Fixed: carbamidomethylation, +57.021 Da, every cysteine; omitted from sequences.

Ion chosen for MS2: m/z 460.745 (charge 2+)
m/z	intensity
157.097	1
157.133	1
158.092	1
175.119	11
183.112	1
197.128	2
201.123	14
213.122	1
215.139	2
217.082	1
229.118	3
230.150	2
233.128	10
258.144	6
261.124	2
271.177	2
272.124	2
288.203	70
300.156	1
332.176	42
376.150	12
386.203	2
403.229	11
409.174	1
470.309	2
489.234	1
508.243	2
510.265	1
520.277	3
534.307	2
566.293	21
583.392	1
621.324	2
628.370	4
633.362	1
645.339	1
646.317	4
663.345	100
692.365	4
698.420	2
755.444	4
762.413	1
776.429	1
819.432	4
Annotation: 663.345 is y5, 288.203 is y2, 332.176 is y5^2, 566.293 is y4, 201.123 is internal-DI-CO, 376.150 is internal-PYD, 403.229 is y3, 175.119 is y1, 233.128 is internal-PY-CO, 258.144 is b3, 646.317 is y5-NH3, 229.118 is internal-DI, 261.124 is internal-PY, 230.150 is a3, 271.177 is y2-NH3, 386.203 is y3-NH3, 489.234 is internal-IPYD, 645.339 is y5-H2O, 158.092 is y1-NH3, 776.429 is y6
Proposed sequence: SGIPYDIR [confident, 99%]
Molecular formula: C41H65N11O13; Calculated monoisotopic mass: 919.4763 Da; Matched intensity: 87%; Cleavages seen: 6 of 7; Protein: NADH-quinone oxidoreductase subunit C/D 1 (nuoC1, O66826); Protein positions: 437-444; Taxon: Aquifex aeolicus; Cleavage: one end was not made by the enzyme

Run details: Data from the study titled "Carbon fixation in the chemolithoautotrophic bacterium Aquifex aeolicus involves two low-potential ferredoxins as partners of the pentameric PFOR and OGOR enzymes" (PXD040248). The specimen is from Aquifex aeolicus. Experimental condition: strain: VF5; material: cells; medium: SME mineral medium with thiosulfate under H2/CO2; time: late exponential phase; extract: total protein extract (5% SDS), S-Trap digestion. The digesting enzyme was trypsin. These are HCD spectra acquired on Q Exactive.